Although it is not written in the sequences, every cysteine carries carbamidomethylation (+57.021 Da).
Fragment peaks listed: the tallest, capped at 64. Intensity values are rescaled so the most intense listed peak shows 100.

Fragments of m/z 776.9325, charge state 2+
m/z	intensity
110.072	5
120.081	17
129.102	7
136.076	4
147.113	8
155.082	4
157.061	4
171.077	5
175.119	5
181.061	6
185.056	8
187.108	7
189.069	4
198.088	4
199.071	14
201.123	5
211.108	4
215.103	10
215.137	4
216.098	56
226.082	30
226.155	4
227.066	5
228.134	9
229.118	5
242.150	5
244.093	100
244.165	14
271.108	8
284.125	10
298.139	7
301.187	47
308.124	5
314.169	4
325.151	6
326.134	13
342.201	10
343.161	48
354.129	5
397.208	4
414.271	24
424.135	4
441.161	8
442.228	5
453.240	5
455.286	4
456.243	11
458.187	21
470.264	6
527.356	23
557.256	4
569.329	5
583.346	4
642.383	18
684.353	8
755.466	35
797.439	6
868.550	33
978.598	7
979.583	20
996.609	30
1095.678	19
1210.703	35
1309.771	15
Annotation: 147.11 (y1) | 244.17 (y2) | 301.19 (y3) | 414.27 (y4) | 527.36 (y5) | 642.38 (y6) | 755.47 (y7) | 868.55 (y8) | 996.61 (y9) | 1095.68 (y10) | 1210.70 (y11) | 1309.77 (y12) | 244.09 (b2) | 343.16 (b3) | 458.19 (b4) | 557.26 (b5) | 129.10 (y1-18) | 226.16 (y2-18) | 978.60 (y9-18) | 979.58 (y9-17) | 226.08 (b2-18) | 227.07 (b2-17) | 325.15 (b3-18) | 326.13 (b3-17) | 441.16 (b4-17) | 216.10 (a2) | 155.08 (int(GP)) | 187.11 (int(VD-28)) | 201.12 (int(EV-28)) | 211.11 (int(EV-18)) | 215.10 (int(VD)) | 228.13 (int(VQ)) | 229.12 (int(EV)) | 242.15 (int(QI)) | 314.17 (int(VDV)) | 342.20 (int(ILD)) | 442.23 (int(VDVQ)) | 455.29 (int(ILDL)) | 456.24 (int(DVQI)) | 470.26 (int(QILD))
Candidate sequences:
* NEVDVQILDLLGPK [near certain, 99%]
Modified residues: none
Molecular formula: C69H117N17O23
Monoisotopic mass: 1551.8508 Da
Error: -0.2 ppm
Explained intensity: 83%
Bond coverage: 12 of 13
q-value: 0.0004
Observed mass: 1551.850 Da
Residues the ladder does not order: N1-E2

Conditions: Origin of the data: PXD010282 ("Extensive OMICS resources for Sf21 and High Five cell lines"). The study's record names Spodoptera frugiperda and Trichoplusia ni. The sample: strain: Sf21; material: cells; extract: tryptic peptides, high pH reversed-phase prefractionated; method: MaxQuant Andromeda peak list, HCD FTMS. The proteins had been digested by trypsin. Where isotope peaks gave a fragment's charge, it was converted to its singly charged m/z.